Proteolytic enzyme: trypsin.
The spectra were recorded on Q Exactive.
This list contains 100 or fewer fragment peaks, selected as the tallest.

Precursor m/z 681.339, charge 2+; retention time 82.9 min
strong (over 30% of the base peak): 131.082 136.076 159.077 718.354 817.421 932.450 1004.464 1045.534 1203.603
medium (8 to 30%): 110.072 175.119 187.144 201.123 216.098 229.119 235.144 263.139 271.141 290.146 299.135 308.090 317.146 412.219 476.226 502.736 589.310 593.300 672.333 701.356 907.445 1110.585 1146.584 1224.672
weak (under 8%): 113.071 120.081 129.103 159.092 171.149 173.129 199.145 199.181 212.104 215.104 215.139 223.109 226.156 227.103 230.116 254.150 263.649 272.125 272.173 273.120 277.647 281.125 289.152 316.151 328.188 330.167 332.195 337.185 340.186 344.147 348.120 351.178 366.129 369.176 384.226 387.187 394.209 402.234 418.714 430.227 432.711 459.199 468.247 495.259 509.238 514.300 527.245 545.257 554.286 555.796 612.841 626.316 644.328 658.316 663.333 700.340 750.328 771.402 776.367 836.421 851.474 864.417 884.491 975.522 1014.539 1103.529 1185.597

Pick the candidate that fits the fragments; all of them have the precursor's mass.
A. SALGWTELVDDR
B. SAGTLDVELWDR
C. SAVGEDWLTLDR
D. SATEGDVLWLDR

Answer: B
Tally of matched b and y ions: 4 for A, 16 for B, 4 for C and 5 for D.

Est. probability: 99%
Peaks accounted for:
175.119 → y1
290.146 → y2
476.226 → y3
589.310 → y4
718.354 → y5
817.421 → y6
932.450 → y7
1045.534 → y8
1146.584 → y9
1203.603 → y10
159.077 → b2
216.098 → b3
317.146 → b4
430.227 → b5
545.257 → b6
644.328 → b7
273.120 → y2-NH3
459.199 → y3-NH3
700.340 → y5-H2O
1185.597 → y10-H2O
593.300 → y10-H2O++
299.135 → b4-H2O
412.219 → b5-H2O
527.245 → b6-H2O
626.316 → b7-H2O
131.082 → a2
289.152 → a4
402.234 → a5
672.333 → p-H2O++
187.144 → int(TL-CO)
201.123 → int(LD-CO)
212.104 → int(AGT-H2O)
215.104 → int(DV)
215.139 → int(TL)
229.119 → int(LD)
230.116 → int(AGT)
328.188 → int(LDV)
330.167 → int(TLD)
344.147 → int(DVE)
387.187 → int(GTLD)
159.092 → imm W